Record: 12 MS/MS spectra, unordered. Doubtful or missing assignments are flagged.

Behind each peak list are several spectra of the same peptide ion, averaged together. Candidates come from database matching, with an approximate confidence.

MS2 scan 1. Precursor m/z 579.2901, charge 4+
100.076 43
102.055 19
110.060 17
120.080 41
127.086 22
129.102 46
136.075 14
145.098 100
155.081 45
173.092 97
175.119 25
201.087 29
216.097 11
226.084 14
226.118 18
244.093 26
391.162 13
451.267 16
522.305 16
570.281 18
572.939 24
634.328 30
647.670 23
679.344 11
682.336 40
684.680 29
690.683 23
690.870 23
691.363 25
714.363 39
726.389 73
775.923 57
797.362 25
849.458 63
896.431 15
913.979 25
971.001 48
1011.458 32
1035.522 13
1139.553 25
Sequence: TAAENEFVGLKKDVDAAFM[Oxidation]NK
Estimated confidence: 60%
Matched peaks: 102.055: immonium E, 120.080: immonium F, 129.102: y1-18, 145.098: a2, 155.081: b2-18, 173.092: b2, 226.118: b3-18, 391.162: y3-17

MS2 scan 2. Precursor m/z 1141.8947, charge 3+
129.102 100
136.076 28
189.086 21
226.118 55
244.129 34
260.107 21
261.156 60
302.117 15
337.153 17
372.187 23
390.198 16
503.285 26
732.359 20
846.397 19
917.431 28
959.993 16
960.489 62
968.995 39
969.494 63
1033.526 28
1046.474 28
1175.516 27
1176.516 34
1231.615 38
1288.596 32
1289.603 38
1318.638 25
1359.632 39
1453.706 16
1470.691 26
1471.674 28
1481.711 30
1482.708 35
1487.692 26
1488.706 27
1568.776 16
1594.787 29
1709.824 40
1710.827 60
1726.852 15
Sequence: STMQELNSRLASYLDKVQALEEANNDLENK
Estimated confidence: 99%
Matched peaks: 129.102: y1-18, 136.076: immonium Y, 189.086: b2, 244.129: y2-17, 260.107: int MQ, 261.156: y2, 302.117: b3-18, 372.187: y3-18, 390.198: y3, 503.285: y4, 732.359: y6, 846.397: y7, 917.431: y8, 959.993: b17-18^2, 960.489: b17-17^2, 968.995: b17^2, 969.494: b17^2 13C, 1046.474: y9, 1175.516: y10, 1176.516: y10 13C, 1231.615: b11, 1288.596: y11, 1289.603: y11 13C, 1318.638: b12, 1359.632: y12, 1453.706: a13, 1470.691: y13-17, 1471.674: y13-17 13C, 1481.711: b13, 1482.708: b13 13C, 1487.692: y13, 1488.706: y13 13C, 1568.776: y14-18, 1594.787: b14, 1709.824: b15, 1710.827: b15 13C

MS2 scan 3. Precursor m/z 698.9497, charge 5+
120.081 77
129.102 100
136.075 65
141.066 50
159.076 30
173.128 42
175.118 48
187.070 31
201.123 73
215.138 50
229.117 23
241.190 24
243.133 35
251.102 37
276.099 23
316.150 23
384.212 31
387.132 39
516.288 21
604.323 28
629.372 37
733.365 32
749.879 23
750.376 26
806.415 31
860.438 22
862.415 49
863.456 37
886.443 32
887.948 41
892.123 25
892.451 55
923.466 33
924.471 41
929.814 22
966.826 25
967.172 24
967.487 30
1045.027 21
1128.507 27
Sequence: ADLEM[Oxidation]QIESLKEELAYLKKNHEEEMNALR
Estimated confidence: 90%
Matched peaks: 136.075: immonium Y, 159.076: a2, 175.118: y1, 187.070: b2, 604.323: y5, 733.365: y6, 749.879: y12^2, 750.376: y12^2 13C, 806.415: y13^2, 862.415: y7, 887.948: y14^2, 892.123: y22^3, 892.451: y22^3 13C, 923.466: y15^2, 929.814: y23^3, 1128.507: y9

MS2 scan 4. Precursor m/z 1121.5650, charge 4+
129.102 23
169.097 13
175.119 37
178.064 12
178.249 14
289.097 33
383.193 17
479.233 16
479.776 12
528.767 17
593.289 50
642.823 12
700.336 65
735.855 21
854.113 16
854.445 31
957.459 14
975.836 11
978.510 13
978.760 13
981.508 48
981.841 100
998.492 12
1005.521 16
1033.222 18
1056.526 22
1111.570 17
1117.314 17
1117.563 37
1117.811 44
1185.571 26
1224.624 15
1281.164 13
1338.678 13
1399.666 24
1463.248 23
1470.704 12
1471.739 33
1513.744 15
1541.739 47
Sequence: C[Carbamidomethyl]QLGDRLNVEVDAAPAVDLNQVLNETRNQYEALVETNRR
Estimated confidence: 90%
Matched peaks: 169.097: int AP, 175.119: y1, 289.097: b2, 383.193: int PAVD, 479.233: b8^2, 479.776: y8^2, 528.767: b9^2, 593.289: b10^2, 642.823: b11^2, 700.336: b12^2, 735.855: b13^2, 854.113: y21^3, 854.445: y21^3 13C, 957.459: b8, 981.508: y25^3, 981.841: y25^3 13C, 1056.526: b9, 1117.314: parent-17^4, 1117.563: parent-17^4 13C, 1117.811: parent-17^4 13C2, 1185.571: b10, 1399.666: b12, 1463.248: y25-17^2, 1470.704: b13, 1513.744: a14, 1541.739: b14

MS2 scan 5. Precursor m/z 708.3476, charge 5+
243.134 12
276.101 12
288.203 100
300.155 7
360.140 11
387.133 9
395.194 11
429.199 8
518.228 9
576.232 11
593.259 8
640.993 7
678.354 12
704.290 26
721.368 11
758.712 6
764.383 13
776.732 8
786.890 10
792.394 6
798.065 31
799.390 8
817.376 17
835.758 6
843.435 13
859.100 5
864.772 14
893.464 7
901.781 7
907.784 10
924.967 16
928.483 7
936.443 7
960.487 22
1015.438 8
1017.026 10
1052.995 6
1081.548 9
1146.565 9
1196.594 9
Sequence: ADLEM[Oxidation]QIESLTEELAYLKKNHEEEM[Oxidation]KDLR
Estimated confidence: 99%
Matched peaks: 243.134: int LE, 276.101: int M[Oxidation]Q, 288.203: y2, 300.155: b3, 360.140: int TEE, 429.199: b4, 518.228: int LEM[Oxidation]Q, 576.232: b5, 593.259: y9-17^2, 678.354: y5, 704.290: b6, 721.368: y17^3, 764.383: y18^3, 786.890: y12^2, 798.065: y19^3, 817.376: b7, 835.758: y20^3, 843.435: y13^2, 864.772: y21^3, 907.784: y22^3, 924.967: y14^2, 928.483: y15-64^2, 936.443: y7, 960.487: y15^2, 1015.438: b9-18, 1017.026: y16^2, 1081.548: y17^2, 1196.594: y19^2

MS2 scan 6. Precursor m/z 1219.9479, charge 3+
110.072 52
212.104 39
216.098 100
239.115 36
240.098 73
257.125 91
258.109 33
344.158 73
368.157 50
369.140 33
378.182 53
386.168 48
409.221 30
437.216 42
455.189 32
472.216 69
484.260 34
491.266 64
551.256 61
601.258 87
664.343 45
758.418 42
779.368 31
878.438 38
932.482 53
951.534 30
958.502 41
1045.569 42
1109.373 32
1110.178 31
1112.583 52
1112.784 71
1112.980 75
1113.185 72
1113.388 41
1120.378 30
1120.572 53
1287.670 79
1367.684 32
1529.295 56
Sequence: SQQQEPLLC[Carbamidomethyl]PSYQSYFKTIEELQQKILC[Carbamidomethyl]AK
Estimated confidence: 90%
Matched peaks: 216.098: b2, 344.158: b3, 368.157: int QQE-18, 378.182: y3, 386.168: int QQE, 455.189: b4-17, 472.216: b4, 484.260: int PLLC[Carbamidomethyl], 491.266: y4, 601.258: b5, 1287.670: y21^2, 1367.684: y22^2, 1529.295: y25^2

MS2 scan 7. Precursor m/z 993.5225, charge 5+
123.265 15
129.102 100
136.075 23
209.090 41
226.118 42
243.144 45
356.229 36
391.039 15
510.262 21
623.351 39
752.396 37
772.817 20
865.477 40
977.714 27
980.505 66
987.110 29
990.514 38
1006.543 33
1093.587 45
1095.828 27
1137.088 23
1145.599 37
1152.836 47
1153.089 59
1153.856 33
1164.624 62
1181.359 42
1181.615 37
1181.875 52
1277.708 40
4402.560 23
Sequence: NKLNDLEDALQQAKEDLARLLRDYQELM[Oxidation]NTKLALDLEIATYR
Estimated confidence: 60%
Matched peaks: 136.075: immonium Y, 226.118: b2-17, 243.144: b2, 356.229: b3, 510.262: y4, 623.351: y5, 752.396: y6, 865.477: y7, 980.505: y8, 1093.587: y9, 1164.624: y10, 1277.708: y11

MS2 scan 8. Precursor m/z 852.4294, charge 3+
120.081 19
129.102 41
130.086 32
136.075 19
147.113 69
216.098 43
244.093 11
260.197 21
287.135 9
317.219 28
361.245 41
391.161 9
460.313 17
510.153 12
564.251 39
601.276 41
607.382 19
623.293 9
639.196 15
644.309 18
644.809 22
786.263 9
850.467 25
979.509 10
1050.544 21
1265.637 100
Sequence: NKYEDEINKRTNAENEFVTIK
Estimated confidence: 90%
Matched peaks: 120.081: immonium F, 129.102: y1-18, 130.086: y1-17, 136.075: immonium Y, 147.113: y1, 216.098: int TN, 244.093: int EN, 260.197: y2, 287.135: int TNA, 361.245: y3, 391.161: int NEF, 460.313: y4, 607.382: y5, 850.467: y7, 979.509: y8, 1050.544: y9, 1265.637: y11

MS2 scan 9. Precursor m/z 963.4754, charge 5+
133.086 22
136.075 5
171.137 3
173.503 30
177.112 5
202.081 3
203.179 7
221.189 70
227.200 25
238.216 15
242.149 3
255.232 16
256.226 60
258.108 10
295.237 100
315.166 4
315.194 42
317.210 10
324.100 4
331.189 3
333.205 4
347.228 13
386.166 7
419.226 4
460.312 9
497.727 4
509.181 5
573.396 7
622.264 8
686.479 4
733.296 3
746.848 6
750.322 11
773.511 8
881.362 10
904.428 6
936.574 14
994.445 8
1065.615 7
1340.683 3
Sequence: YC[Carbamidomethyl]GQLQMIQEQISNLEAQITDVRQEIEC[Carbamidomethyl]QNQEYSLLLSIK
Estimated confidence: 90%
Matched peaks: 136.075: immonium Y, 315.166: int ISN, 324.100: b2, 347.228: y3, 386.166: int QEQ, 460.312: y4, 509.181: b4, 573.396: y5, 622.264: b5, 686.479: y6, 733.296: b6-17, 750.322: b6, 773.511: y7, 881.362: b7, 936.574: y8, 994.445: b8, 1065.615: y9

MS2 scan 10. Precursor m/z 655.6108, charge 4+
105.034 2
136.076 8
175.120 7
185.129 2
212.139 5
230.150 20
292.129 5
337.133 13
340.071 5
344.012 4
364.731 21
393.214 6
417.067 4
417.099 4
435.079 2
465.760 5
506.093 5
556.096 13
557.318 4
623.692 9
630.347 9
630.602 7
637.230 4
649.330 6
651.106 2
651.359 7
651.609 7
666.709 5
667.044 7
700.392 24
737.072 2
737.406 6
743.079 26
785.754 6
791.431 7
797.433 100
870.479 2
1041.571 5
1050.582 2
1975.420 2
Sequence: TKYQTELSLRQLVESDINGLRR
Estimated confidence: 90%
Matched peaks: 136.076: immonium Y, 175.120: y1, 212.139: b2-18, 230.150: b2, 292.129: int YQ, 364.731: y6^2, 393.214: b3, 465.760: y8^2, 623.692: y16^3, 630.347: y21^4, 630.602: y21^4 13C, 651.106: parent-18^4, 651.359: parent-17^4, 651.609: parent-17^4 13C, 666.709: y17^3, 667.044: y17^3 13C, 700.392: y12^2, 743.079: y19^3, 797.433: y20^3

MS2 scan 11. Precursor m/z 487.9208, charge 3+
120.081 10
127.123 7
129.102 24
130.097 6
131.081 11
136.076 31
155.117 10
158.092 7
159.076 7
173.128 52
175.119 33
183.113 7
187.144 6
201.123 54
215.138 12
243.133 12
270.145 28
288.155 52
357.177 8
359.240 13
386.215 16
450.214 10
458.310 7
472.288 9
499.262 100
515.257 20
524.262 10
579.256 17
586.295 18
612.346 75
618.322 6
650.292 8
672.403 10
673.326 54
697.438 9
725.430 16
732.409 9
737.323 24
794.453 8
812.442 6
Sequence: RQVDLLSAEQM[Oxidation]R
Estimated confidence: 99%
Matched peaks: 158.092: y1-17, 175.119: y1, 386.215: y3-64, 450.214: y3, 499.262: b4, 515.257: y4-64, 579.256: y4, 586.295: y5-64, 612.346: b5, 650.292: y5, 673.326: y6-64, 697.438: a6, 725.430: b6, 737.323: y6, 794.453: b7-18

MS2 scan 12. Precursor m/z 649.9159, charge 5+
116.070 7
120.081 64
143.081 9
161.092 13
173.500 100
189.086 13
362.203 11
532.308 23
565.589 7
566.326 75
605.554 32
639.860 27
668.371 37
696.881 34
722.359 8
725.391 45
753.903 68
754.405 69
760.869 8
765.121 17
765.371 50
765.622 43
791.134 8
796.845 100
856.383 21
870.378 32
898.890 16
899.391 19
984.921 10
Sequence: STSSFSC[Carbamidomethyl]LSRHGGGGGGFGGGGFGSRSLVGLGGTK
Estimated confidence: 90%
Matched peaks: 116.070: y2-17^2, 120.081: immonium F, 161.092: a2, 189.086: b2, 362.203: y4, 532.308: y6, 566.326: y12^2, 639.860: y13^2, 668.371: y14^2, 696.881: y15^2, 725.391: y16^2, 753.903: y17^2, 754.405: y17^2 13C, 796.845: b17^2, 898.890: b19^2, 899.391: b19^2 13C

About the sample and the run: This one is from Homo sapiens. Fragmentation type: HCD.